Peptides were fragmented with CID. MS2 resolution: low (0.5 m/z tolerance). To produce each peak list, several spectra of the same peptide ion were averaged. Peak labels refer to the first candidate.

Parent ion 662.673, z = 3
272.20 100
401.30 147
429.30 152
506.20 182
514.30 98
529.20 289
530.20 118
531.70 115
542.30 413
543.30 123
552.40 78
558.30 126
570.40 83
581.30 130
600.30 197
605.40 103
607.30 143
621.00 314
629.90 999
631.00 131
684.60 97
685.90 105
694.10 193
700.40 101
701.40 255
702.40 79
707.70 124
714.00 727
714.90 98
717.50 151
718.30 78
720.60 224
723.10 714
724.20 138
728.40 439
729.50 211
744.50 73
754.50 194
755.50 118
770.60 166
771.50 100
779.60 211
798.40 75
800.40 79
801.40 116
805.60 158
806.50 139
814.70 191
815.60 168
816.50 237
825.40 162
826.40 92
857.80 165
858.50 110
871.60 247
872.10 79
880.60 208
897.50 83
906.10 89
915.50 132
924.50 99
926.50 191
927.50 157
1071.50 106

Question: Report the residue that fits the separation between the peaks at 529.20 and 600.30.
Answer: The distance between the peaks is 71.10, which fits the residue mass of alanine (A), 71.04.

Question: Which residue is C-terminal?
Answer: Arginine, R.

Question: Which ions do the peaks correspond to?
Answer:
272.20  y2 +PR
401.30  y3 +E
529.20  y4 +Q
600.30  y5 +A
701.40  y6 +T
816.50  y7 +D
915.50  y8 +V
531.70  y9++ +M[+15.9949]
629.90  y11++ +PV
723.10  y13++ +GE
779.60  y14++ +I
880.60  y16++ +MA
429.30  b4
542.30  b5 +I
728.40  b7 +GE
825.40  b8 +P
924.50  b9 +V
1071.50  b10 +M[+15.9949]
798.40  y7-H2O
621.00  y11-H2O++
714.00  y13-H2O++
514.30  a5
700.40  a7
581.30  y10++ or b6-H2O
694.10  b13++ or y12++
897.50  b17-H2O++ or y8-H2O
530.20  y4 isotope
543.30  b5 isotope
702.40  y6 isotope
826.40  b8 isotope

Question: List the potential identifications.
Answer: LLMAIGEPVM[+15.9949]VDTAQEPR
Confidence in the match: 0.99